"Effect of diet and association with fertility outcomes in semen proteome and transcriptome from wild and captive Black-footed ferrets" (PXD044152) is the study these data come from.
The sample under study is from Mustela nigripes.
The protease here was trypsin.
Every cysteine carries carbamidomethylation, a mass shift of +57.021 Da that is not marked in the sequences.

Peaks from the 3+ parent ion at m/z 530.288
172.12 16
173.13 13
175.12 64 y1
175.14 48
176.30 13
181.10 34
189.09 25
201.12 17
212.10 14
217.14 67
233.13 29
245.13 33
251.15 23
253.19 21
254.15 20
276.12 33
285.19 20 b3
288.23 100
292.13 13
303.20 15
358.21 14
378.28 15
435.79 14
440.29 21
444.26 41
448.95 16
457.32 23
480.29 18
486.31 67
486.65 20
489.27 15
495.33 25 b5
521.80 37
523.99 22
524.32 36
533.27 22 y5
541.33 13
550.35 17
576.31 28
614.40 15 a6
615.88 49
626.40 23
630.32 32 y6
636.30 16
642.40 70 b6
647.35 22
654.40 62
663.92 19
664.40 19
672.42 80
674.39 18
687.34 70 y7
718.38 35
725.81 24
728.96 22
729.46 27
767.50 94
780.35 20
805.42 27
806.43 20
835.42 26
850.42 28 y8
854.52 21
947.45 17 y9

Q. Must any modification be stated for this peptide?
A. None.

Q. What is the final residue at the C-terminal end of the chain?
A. Arginine (R).

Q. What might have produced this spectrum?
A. KGVPLFPYGPSVGDR
Match probability: 0.99